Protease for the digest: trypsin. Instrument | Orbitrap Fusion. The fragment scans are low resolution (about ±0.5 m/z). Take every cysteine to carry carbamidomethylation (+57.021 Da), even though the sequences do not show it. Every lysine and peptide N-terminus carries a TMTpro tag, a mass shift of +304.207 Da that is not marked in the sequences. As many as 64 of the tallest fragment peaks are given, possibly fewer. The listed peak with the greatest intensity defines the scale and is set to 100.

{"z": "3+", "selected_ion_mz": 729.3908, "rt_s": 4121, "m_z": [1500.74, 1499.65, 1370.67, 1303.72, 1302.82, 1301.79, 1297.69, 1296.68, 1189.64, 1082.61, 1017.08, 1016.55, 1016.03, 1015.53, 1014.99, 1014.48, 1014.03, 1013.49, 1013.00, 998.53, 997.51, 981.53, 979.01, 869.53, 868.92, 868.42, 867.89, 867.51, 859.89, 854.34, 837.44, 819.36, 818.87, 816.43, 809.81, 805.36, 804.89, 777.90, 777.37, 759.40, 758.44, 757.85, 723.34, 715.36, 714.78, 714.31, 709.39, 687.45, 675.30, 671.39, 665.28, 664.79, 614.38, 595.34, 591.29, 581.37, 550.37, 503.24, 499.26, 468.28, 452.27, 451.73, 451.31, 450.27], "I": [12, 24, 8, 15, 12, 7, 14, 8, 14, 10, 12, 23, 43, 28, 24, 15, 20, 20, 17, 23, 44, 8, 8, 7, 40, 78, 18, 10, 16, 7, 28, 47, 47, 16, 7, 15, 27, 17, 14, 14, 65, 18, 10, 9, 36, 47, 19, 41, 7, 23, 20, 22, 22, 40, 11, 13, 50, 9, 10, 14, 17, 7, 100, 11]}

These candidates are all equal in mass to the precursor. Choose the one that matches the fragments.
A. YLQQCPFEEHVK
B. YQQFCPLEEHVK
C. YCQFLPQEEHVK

A - YLQQCPFEEHVK. A count of matched b and y ions gives 17 for A, 10 for B and 11 for C.

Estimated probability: 99%
Peak identities: 451.31 y1 +K; 550.37 y2 +V; 687.45 y3 +H; 816.43 y4 +E; 1189.64 y7 +PFE; 595.34 y7++; 675.30 y8++ +C; 468.28 b1 +Y; 581.37 b2 +L; 709.39 b3 +Q; 837.44 b4 +Q; 997.51 b5 +C; 1370.67 b8 +PFE; 1499.65 b9 +E; 818.87 b10++ +H; 868.42 b11++ +V; 809.81 b10-H2O++; 723.34 p-H2O+++; 998.53 b5 isotope; 1500.74 b9 isotope